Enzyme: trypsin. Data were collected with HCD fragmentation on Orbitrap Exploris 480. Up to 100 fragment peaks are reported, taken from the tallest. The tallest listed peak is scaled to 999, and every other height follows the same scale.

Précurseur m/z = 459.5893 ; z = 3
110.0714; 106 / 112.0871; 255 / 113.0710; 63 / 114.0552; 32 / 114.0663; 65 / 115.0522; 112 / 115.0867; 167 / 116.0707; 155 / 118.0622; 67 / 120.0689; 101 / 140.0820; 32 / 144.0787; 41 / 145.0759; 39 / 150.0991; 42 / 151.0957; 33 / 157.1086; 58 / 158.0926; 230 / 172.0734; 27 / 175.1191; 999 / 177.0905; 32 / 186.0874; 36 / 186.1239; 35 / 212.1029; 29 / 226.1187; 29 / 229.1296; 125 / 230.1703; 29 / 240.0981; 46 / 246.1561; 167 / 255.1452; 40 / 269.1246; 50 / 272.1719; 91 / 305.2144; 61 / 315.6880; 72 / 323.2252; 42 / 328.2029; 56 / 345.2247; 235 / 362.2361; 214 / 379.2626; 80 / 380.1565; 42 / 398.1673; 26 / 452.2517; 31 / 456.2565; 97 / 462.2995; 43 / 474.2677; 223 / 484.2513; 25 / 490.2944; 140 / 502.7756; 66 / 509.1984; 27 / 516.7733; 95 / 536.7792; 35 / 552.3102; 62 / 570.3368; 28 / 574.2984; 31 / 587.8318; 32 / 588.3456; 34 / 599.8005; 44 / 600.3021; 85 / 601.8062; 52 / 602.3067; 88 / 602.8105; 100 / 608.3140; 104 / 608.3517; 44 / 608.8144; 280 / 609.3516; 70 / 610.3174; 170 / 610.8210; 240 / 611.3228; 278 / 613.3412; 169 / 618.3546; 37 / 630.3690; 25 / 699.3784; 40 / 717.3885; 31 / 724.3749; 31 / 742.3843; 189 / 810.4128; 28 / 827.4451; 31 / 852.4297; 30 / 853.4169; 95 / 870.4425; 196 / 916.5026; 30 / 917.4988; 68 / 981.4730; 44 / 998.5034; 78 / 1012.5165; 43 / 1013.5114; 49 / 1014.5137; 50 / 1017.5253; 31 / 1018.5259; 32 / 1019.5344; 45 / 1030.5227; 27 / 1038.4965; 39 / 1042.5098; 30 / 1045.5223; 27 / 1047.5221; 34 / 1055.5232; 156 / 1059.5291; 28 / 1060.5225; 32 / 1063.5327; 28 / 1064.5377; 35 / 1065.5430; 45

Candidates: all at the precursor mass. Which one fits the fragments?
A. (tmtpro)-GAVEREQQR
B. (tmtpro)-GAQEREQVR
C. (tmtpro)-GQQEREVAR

Option C, (tmtpro)-GQQEREVAR.

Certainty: very strong
Peak labels: [(175.1191, "y1"), (112.0871, "R-NH3 immonium"), (345.2247, "y3"), (158.0926, "y1-NH3"), (474.2677, "y4"), (362.2361, "b1"), (870.4425, "y7-NH3"), (742.3843, "y6-NH3"), (613.3412, "y5-NH3"), (246.1561, "y2"), (490.2944, "b2"), (229.1296, "y2-NH3"), (456.2565, "y4-H2O"), (516.7733, "b6++"), (998.5034, "y8-NH3"), (315.6880, "y5++"), (305.2144, "tag ion"), (157.1086, "y1-H2O"), (462.2995, "a2"), (618.3546, "b3"), (452.2517, "b5++"), (630.3690, "y5")]